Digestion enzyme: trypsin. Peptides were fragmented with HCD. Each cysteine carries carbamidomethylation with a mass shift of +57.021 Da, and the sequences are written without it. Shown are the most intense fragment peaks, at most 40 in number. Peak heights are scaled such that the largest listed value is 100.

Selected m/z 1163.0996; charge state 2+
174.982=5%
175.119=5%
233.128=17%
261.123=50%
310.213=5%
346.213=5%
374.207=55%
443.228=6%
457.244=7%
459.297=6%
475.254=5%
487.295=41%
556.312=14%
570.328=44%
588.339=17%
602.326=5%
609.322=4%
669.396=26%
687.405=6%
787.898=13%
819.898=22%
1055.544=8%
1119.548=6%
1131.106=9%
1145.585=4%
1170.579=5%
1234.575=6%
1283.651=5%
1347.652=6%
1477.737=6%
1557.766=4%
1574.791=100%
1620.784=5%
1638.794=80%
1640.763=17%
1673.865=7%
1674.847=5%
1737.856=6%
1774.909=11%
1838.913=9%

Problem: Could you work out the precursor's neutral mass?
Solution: Evaluating 2 × (m/z − 1.00728) gives 2324.185 Da.

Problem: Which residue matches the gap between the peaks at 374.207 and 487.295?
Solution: The difference is 113.088, which corresponds to leucine or isoleucine (L/I), residue mass 113.084.

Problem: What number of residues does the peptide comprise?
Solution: Residue count: 20.

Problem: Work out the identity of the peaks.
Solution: 175.119 y1 +R, 602.326 y5, 1119.548 y9, 1234.575 y10 +D, 1347.652 y11 +L, 1638.794 y14 +PGH, 819.898 y14(2+), 1737.856 y15 +V, 261.123 b2 +PY, 374.207 b3 +I, 487.295 b4 +L, 588.339 b5 +T, 687.405 b6 +V, 1838.913 b16, 1055.544 y9-CH4SO, 1170.579 y10-CH4SO, 1283.651 y11-CH4SO, 1477.737 y13-CH4SO, 1574.791 y14-CH4SO, 1620.784 y14-H2O, 787.898 y14-CH4SO(2+), 1673.865 y15-CH4SO, 1774.909 y16-CH4SO, 570.328 b5-H2O, 669.396 b6-H2O, 233.128 a2, 346.213 a3, 459.297 a4, 1131.106 p-CH4SO(2+)

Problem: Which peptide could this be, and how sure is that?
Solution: PYILTVPGHLDEM[+15.9949]QLDIQAR (prob. 98%)

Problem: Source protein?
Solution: Complement C4-A (C4A, P0C0L4), residues 250 to 269; number of other genes with the same peptide: 1.